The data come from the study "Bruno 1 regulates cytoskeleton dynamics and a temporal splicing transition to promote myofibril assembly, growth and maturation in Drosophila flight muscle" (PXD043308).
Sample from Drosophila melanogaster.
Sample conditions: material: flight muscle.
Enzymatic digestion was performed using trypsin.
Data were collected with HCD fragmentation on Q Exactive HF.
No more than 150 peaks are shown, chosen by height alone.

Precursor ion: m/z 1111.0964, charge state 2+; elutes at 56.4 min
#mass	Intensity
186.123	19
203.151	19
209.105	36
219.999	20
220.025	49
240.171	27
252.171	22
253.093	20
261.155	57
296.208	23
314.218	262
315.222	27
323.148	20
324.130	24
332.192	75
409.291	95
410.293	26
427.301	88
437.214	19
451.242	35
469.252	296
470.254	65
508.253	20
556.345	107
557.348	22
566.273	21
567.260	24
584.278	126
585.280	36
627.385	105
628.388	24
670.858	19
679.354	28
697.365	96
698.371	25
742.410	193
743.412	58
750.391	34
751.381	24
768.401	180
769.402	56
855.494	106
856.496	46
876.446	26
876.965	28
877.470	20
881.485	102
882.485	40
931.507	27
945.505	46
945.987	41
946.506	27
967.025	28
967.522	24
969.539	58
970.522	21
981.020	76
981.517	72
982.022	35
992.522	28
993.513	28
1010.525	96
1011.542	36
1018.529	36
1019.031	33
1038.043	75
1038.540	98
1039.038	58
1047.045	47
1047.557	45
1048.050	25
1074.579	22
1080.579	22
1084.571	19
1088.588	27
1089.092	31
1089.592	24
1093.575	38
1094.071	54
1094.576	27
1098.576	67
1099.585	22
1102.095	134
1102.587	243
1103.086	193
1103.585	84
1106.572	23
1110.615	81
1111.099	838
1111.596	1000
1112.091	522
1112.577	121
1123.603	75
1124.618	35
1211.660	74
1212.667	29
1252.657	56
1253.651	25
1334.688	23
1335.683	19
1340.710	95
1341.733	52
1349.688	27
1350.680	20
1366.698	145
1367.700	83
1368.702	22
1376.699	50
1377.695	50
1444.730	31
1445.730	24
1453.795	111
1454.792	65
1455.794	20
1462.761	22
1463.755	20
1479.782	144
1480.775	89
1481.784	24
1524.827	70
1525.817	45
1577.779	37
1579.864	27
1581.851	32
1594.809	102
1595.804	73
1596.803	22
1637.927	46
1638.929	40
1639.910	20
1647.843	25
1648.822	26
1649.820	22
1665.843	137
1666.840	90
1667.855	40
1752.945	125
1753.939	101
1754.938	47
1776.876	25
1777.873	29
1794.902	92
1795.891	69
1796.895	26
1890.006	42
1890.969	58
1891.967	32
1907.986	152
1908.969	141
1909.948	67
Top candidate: [Carbamidomethyl]-KKLEADINELEIALDHANK
Confidence: fair
Other contenders: K[Carbamidomethyl]KLEADINELEIALDHANK, speculative
The doubt is over which residue is modified.
Precursor neutral mass: 2220.178 Da
Interpreted peaks (first sequence): 186.123 (b1); 209.105 (int(HA)); 253.093 (int(DH)); 261.155 (y2); 296.208 (b2-H2O); 314.218 (b2); 315.222 (b2+i); 323.148 (int(HAN)); 324.130 (int(DHA)); 332.192 (y3); 409.291 (b3-H2O); 410.293 (b3-H2O+i); 427.301 (b3); 437.214 (int(ALDH)); 451.242 (y4-H2O); 469.252 (y4); 470.254 (y4+i); 556.345 (b4); 557.348 (b4+i); 566.273 (y5-H2O); 567.260 (y5-NH3); 584.278 (y5); 585.280 (y5+i); 627.385 (b5); 628.388 (b5+i); 670.858 (b11^2); 679.354 (y6-H2O); 697.365 (y6); 698.371 (y6+i); 742.410 (b6); 743.412 (b6+i); 750.391 (y7-H2O); 751.381 (y7-NH3); 768.401 (y7); 769.402 (y7+i); 855.494 (b7); 856.496 (b7+i); 876.965 (b15^2); 877.470 (b15^2+i); 881.485 (y8); 882.485 (y8+i); 945.505 (b16^2); 945.987 (y17-NH3^2); 969.539 (b8); 981.020 (b17^2); 981.517 (b17^2+i); 982.022 (b17^2+2i); 992.522 (y9-H2O); 993.513 (y9-NH3); 1010.525 (y9); 1018.529 (y18^2); 1019.031 (y18^2+i); 1038.043 (b18^2); 1038.540 (b18^2+i); 1039.038 (b18^2+2i); 1080.579 (b9-H2O); 1098.576 (b9); 1099.585 (b9+i); 1102.095 (precursor-H2O^2); 1102.587 (precursor-NH3^2); 1103.086 (precursor-NH3^2+i); 1103.585 (precursor-NH3^2+2i); 1106.572 (y10-NH3); 1111.099 (precursor^2); 1111.596 (precursor^2+i); 1112.091 (precursor^2+2i); 1123.603 (y10); 1211.660 (b10); 1212.667 (b10+i); 1252.657 (y11); 1253.651 (y11+i); 1340.710 (b11); 1349.688 (y12-NH3); 1350.680 (y12-NH3+i); 1366.698 (y12); 1367.700 (y12+i); 1368.702 (y12+2i); 1453.795 (b12); 1454.792 (b12+i); 1455.794 (b12+2i); 1462.761 (y13-NH3); 1463.755 (y13-NH3+i); 1479.782 (y13); 1480.775 (y13+i); 1481.784 (y13+2i); 1524.827 (b13); 1525.817 (b13+i); 1577.779 (y14-NH3); 1594.809 (y14); 1595.804 (y14+i); 1596.803 (y14+2i); 1637.927 (b14); 1638.929 (b14+i); 1647.843 (y15-H2O); 1648.822 (y15-NH3); 1649.820 (y15-NH3+i); 1665.843 (y15); 1666.840 (y15+i); 1667.855 (y15+2i); 1752.945 (b15); 1753.939 (b15+i); 1754.938 (b15+2i); 1776.876 (y16-H2O); 1777.873 (y16-H2O+i); 1794.902 (y16); 1795.891 (y16+i); 1796.895 (y16+2i); 1890.006 (b16); 1890.969 (y17-NH3); 1891.967 (y17-NH3+i); 1907.986 (y17)